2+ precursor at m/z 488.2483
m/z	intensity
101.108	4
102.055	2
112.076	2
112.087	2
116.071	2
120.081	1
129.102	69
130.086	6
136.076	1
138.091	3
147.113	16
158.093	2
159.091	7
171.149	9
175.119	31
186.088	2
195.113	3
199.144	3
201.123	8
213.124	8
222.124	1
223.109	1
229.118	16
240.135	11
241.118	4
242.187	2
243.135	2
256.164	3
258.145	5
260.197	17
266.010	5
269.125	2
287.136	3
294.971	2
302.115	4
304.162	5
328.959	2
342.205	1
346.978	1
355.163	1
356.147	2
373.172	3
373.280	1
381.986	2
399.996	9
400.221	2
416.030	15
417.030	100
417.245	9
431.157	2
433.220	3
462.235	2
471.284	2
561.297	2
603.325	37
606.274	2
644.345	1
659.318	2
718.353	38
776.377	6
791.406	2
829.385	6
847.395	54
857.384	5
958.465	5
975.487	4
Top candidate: KEDWIER
Assignment confidence: near certain
Lower-ranked matches: nothing close
Modified residues: none
Calculated mass: 974.4821 Da
Bonds covered: 6 of 6
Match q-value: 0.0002
Protein's organism: Bacillus subtilis
Residues the ladder does not order: none
Ion assignments:
mz,ion
101.108,a1
102.055,immonium E
112.087,immonium R-NH3
158.093,y1-NH3
159.091,immonium W
175.119,y1
240.135,b2-H2O
241.118,b2-NH3
258.145,b2
287.136,y2-NH3
304.162,y2
355.163,b3-H2O
356.147,b3-NH3
373.172,b3
400.221,y3-NH3
417.245,y3
431.157,internal EDW
603.325,y4
718.353,y5
829.385,y6-H2O
847.395,y6
975.487,parent

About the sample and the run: Source organism: Bacillus subtilis subsp. subtilis str. 168. Experimental condition: strain: 168. Protease used: trypsin. MS instrument: Q Exactive.